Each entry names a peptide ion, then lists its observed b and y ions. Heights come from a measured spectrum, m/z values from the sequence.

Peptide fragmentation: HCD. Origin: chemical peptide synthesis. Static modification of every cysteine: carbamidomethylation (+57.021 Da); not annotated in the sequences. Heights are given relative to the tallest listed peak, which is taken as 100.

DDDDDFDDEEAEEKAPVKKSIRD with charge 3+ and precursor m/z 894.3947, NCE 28
231.061 43 b2
290.146 2 y2
346.088 38 b3
373.730 3 y6++
461.115 23 b4
471.790 20 y8++
490.262 9 y4
507.309 10 y9++
571.356 9 y10++
576.142 26 b5
618.357 9 y5
635.878 10 y11++
700.399 8 y12++
723.210 10 b6
735.917 25 y13++
746.452 6 y6
800.439 21 y14++
838.237 4 b7
845.520 2 y7
864.960 31 y15++
922.473 55 y16++
942.573 25 y8
953.264 2 b8
979.987 100 y17++
1013.610 11 y9
1053.521 59 y18++
1082.307 1 b9
1111.035 39 y19++
1141.705 5 y10
1168.548 24 y20++
1211.349 1 b10
1226.062 18 y21++
1270.748 2 y11
1283.575 3 y22++

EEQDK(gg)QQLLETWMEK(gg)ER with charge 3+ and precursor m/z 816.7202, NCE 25
175.119 14 y1
304.162 11 y2
496.735 14 y6++
546.299 21 y3
547.258 11 y7++
557.262 17 b8++
611.780 14 y8++
613.804 14 b9++
668.322 21 y9++
675.342 49 y4
678.326 10 b10++
728.849 10 b11++
806.383 100 y5
992.462 53 y6
1031.505 18 y14++
1093.510 52 y7
1095.534 25 y15++
1113.517 15 b8
1222.552 55 y8
1226.601 10 b9
1335.636 28 y9

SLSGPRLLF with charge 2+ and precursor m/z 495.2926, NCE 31
166.086 13 y1
201.123 19 b2
279.170 2 y2
288.155 2 b3
598.331 2 b6
645.408 10 y5
702.430 17 y6
711.415 6 b7
789.462 100 y7
824.499 7 b8